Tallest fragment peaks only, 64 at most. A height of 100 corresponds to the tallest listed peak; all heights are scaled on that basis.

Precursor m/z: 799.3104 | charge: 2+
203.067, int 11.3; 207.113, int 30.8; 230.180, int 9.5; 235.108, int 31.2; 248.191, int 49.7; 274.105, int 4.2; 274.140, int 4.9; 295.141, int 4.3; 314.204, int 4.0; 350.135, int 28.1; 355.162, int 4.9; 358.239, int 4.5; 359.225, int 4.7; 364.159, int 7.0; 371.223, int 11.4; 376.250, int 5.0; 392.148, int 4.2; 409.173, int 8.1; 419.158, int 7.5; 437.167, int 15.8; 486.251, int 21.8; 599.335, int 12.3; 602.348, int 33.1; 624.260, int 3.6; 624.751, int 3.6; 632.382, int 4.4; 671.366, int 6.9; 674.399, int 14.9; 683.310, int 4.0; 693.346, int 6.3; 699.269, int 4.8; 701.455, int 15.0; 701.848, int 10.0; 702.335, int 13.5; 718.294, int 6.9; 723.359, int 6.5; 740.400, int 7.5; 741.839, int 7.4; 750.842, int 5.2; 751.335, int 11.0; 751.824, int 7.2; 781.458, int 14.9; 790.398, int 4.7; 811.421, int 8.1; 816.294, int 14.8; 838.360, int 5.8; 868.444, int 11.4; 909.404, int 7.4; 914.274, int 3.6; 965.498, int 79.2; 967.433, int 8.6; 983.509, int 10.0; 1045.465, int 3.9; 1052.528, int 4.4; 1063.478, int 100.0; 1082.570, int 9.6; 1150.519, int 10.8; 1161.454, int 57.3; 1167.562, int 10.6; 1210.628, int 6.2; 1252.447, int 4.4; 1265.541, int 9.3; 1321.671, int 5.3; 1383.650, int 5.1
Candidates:
1. YADSPGAS[Phospho]S[Phospho]PEQPK[Label:2H(4)] | 99%
Chemical formula: C61H90[2H]4N16O30P2 | Theoretical neutral mass: 1596.6048 Da | Share of listed intensity explained: 55% | Bond coverage: 6 of 13 | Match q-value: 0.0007 | Source protein: ETS-related transcription factor Elf-1 (ELF1, P32519) | Neutral mass: 1596.606 Da | Order taken from the database: Y1-A2, P5-S9, P10-E11, P13-K14
Fragment annotation: int(DS) = 203.067 | a2 = 207.113 | y2-H2O = 230.180 | b2 = 235.108 | y2 = 248.191 | int(ADS) = 274.105 | b3 = 350.135 | int(PEQ) = 355.162 | y3-H2O = 358.239 | y3-NH3 = 359.225 | y3 = 376.250 | a4 = 409.173 | b4-H2O = 419.158 | b4 = 437.167 | y5 = 602.348 | y11²⁺ = 624.751 | y6-H3PO4 = 671.366 | y6-H2O = 751.335 | y7-H3PO4 = 838.360 | y8-H3PO4 = 909.404 | y10-H3PO4 = 1063.478 | y11-H3PO4 = 1150.519 | y10 = 1161.454 | b12-H3PO4 = 1252.447 | y12-H3PO4 = 1265.541

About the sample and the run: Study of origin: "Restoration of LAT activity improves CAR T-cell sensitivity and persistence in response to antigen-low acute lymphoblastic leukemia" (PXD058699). Sample: Homo sapiens. Digest: trypsin. Spectra were acquired on Q Exactive HF-X. Processing: isotope clusters collapsed and converted to charge 1; other peaks left as measured.